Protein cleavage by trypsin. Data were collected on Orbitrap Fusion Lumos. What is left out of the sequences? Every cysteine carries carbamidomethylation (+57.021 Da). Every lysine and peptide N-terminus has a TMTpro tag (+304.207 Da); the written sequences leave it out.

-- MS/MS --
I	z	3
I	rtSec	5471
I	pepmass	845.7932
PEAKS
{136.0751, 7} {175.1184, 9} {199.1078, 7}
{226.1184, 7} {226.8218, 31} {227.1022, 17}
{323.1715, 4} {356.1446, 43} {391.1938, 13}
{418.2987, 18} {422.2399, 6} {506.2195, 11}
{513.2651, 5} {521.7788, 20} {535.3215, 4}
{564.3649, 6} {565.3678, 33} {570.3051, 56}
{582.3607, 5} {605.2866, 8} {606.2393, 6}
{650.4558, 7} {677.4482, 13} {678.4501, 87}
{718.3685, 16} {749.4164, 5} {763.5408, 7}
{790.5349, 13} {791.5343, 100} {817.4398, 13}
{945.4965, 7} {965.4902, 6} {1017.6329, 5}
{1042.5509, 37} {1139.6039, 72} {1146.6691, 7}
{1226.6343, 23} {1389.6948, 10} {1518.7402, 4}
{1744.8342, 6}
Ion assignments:
  136.08 Y immonium
  175.12 y1
  199.11 int. PE-CO
  226.12 int. PQ
  227.10 int. PE
  323.17 int. PPQ
  356.14 int. PEE
  391.19 y3
  418.30 b1
  422.24 int. PPQV
  506.22 y4
  513.27 y9-NH3++
  521.78 y9++
  535.32 int. PPQVL
  565.37 b2
  570.31 y10++
  605.29 y5
  606.24 int. PEEYS
  650.46 a3
  678.45 b3
  718.37 y6
  763.54 a4
  791.53 b4
  817.44 y7
  945.50 y8
  1017.63 b6
  1042.55 y9
  1139.60 y10
  1146.67 b7
  1226.63 y11
  1389.69 y12
  1518.74 y13
  1744.83 y15
Peptide call: LFLIPEEYSPPQVLVDTDR, secure, 99%
PTMs: only the fixed ones; Elemental formula: C111[13C]7H184N24[15N]2O35; Calculated monoisotopic mass: 2534.3593 Da; Error: -0.6 ppm; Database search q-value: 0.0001; Measured neutral mass: 2534.358 Da; Stretches of unproven order: P5-E6, T17-D18